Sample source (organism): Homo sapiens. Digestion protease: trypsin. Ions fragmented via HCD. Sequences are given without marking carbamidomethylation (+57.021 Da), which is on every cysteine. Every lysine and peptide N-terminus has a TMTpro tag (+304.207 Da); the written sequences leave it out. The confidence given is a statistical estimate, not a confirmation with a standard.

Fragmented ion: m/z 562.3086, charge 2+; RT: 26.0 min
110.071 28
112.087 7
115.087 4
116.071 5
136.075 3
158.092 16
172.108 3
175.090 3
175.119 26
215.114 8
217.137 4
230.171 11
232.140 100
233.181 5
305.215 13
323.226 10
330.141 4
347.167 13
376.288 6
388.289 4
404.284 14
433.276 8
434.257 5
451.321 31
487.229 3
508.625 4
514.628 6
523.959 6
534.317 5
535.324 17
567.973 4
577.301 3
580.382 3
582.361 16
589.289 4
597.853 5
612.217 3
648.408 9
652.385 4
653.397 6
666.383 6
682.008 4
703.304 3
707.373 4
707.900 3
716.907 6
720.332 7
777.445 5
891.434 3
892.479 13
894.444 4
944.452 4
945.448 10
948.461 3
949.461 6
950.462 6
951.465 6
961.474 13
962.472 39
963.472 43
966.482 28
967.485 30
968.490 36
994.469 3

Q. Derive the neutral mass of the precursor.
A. Evaluating 2 × (m/z − 1.00728) gives 1122.603 Da.

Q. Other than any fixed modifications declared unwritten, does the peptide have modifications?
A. No, nothing to report.

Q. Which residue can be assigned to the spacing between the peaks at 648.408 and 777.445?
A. It works out to 129.037, which fits glutamate (E) (residue mass 129.043).

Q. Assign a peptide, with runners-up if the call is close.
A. VMLEDGR, 99%

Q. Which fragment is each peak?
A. Imm-R-17 at 112.087, y1-17 at 158.092, y1 at 175.119, y2-17 at 215.114, y2 at 232.140, tag ion at 305.215, y3-17 at 330.141, y3 at 347.167, a1 at 376.288, b1 at 404.284, b2 at 535.324, y5 at 589.289, b3 at 648.408, y6-17 at 703.304, y6 at 720.332, b4 at 777.445, b5 at 892.479

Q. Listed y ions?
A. y1, y2, y3, y5 and y6.